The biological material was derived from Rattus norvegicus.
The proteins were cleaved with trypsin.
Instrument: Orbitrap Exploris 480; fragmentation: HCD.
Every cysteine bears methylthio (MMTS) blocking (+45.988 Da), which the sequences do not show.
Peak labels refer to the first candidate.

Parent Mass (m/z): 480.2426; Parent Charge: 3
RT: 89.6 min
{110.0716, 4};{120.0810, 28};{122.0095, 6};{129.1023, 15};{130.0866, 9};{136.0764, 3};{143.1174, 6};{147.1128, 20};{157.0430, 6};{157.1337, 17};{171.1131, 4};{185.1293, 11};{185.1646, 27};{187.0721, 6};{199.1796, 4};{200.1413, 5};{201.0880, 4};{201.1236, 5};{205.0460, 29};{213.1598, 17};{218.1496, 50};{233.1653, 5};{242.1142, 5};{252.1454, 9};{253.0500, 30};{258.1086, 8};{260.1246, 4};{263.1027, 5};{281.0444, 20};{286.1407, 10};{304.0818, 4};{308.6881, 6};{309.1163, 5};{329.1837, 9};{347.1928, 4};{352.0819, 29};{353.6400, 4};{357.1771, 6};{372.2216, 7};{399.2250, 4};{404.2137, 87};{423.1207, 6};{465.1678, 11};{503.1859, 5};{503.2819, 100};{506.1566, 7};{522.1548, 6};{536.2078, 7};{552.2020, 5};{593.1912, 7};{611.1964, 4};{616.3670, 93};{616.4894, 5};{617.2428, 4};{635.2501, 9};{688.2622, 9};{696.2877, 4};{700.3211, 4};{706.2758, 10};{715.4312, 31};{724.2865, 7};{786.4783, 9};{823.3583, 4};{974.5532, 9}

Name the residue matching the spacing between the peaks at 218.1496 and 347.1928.
They sit 129.0432 apart, and that matches glutamate (E) (residue mass 129.0426).

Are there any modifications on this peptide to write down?
Negative.

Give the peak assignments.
{"y1 +K": 147.1128, "y2 +A": 218.1496, "y3 +E": 347.1928, "y4 +G": 404.2137, "y5 +V": 503.2819, "y5++": 252.1454, "y6 +L": 616.3670, "y6++": 308.6881, "y7 +V": 715.4312, "y8 +A": 786.4783, "y10 +ST": 974.5532, "b2 +CM": 281.0444, "b3 +A": 352.0819, "b4 +L": 465.1678, "b5 +S": 552.2020, "b7 +TA": 724.2865, "b8 +V": 823.3583, "y1-H2O": 129.1023, "y1-NH3": 130.0866, "y2-H2O": 200.1413, "y2-NH3": 201.1236, "y3-H2O": 329.1837, "b7-H2O": 706.2758, "a1": 122.0095, "a2": 253.0500, "a7": 696.2877, "int(AV-CO)": 143.1174, "int(AL-CO)": 157.1337, "int(AV)": 171.1131, "int(AL)": 185.1293, "int(VL-CO)": 185.1646, "int(GE)": 187.0721, "int(EA)": 201.0880, "int(VL)": 213.1598, "int(STA-H2O)": 242.1142, "int(GEA)": 258.1086, "int(STA)": 260.1246, "int(VGE)": 286.1407, "int(VGEA)": 357.1771, "int(LVGE)": 399.2250}

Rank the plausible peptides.
CMALSTAVLVGEAK, almost certain